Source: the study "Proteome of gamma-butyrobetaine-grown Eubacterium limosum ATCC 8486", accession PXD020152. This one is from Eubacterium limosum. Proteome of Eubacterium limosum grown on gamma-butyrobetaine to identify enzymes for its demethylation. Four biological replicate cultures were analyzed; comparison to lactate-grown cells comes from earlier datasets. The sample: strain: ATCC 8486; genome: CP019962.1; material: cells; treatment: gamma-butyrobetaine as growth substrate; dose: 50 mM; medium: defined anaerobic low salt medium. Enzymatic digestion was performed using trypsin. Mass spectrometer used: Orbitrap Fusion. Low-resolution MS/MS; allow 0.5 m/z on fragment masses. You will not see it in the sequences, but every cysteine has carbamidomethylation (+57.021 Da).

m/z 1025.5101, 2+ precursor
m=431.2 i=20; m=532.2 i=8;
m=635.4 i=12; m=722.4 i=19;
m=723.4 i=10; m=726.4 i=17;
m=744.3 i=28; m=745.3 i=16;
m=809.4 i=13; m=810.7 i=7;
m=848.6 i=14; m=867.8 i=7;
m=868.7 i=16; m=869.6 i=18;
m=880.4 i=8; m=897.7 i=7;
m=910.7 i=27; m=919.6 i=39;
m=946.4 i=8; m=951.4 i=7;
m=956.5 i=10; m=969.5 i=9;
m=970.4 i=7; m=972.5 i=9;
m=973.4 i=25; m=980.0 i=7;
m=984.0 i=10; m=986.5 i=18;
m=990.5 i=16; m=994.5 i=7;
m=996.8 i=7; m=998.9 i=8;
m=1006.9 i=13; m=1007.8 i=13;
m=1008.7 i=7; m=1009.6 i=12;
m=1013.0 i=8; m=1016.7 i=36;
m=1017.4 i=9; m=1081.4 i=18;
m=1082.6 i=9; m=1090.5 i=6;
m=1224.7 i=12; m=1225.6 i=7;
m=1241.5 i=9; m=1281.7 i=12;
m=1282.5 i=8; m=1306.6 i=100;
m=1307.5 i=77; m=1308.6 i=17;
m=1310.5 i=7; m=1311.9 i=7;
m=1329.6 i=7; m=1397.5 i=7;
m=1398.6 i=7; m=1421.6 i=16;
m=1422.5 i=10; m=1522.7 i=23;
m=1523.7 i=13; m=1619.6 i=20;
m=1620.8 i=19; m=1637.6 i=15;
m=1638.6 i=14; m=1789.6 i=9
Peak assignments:
ion	m/z
y13	1306.6
y13+i	1307.5
y18(2+)	919.6
prec-18(2+)	1016.7
b7	744.3
y15	1522.7
y4	431.2
y7	722.4
y11	1081.4
b7-18	726.4
b7+i	745.3
y14	1421.6
y16	1637.6
y16+i	1638.6
y8	809.4
y15+i	1523.7
y6	635.4
y14+i	1422.5
y7+i	723.4
prec-17(2+)	1017.4
y11+i	1082.6
b9	969.5
b12	1241.5
y11-18(2+)	532.2
b14-17	1398.6
b9-18	951.4
b14-18	1397.5
b13-18	1310.5
Leading candidate: VLTVDTDPQGNTSSGFGINK (almost certain)
Mass error: +2.0 ppm
Intensity explained: 58%
Species: Eubacterium limosum